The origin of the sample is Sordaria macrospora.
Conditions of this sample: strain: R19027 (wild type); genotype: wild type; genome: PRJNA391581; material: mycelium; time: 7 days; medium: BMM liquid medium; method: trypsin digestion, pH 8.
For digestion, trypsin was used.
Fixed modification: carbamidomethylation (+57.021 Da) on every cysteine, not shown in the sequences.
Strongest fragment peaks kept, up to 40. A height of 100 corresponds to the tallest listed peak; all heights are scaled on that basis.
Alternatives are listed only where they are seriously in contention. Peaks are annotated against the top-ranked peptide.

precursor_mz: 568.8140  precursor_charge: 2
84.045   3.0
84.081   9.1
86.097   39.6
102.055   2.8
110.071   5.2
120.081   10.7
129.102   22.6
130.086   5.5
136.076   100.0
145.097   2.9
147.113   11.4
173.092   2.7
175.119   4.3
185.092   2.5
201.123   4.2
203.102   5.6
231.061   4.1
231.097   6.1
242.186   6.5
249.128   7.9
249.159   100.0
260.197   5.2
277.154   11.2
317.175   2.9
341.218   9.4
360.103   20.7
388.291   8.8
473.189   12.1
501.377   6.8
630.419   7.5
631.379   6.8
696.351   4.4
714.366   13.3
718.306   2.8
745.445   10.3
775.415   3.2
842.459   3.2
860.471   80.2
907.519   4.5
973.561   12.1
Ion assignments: 147.113 (y1); 260.197 (y2); 388.291 (y3); 501.377 (y4); 630.419 (y5); 745.445 (y6); 860.471 (y7); 973.561 (y8); 277.154 (b2); 129.102 (y1-H2O); 130.086 (y1-NH3); 242.186 (y2-H2O); 842.459 (y7-H2O); 249.159 (a2); 231.061 (DD internal); 360.103 (DDE internal); 473.189 (IDDE internal); 84.045 (immonium E-H2O); 84.081 (immonium K-NH3); 86.097 (immonium L/I); 102.055 (immonium E); 136.076 (immonium Y)
Proposed peptide: YIDDELKLK, probability 99%
Modified residues: none
Precursor mass error: +0.8 ppm
Share of listed intensity explained: 83%
Bond coverage: 8 of 8
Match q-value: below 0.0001
Measured neutral mass: 1135.613 Da
Stretches of unproven order: none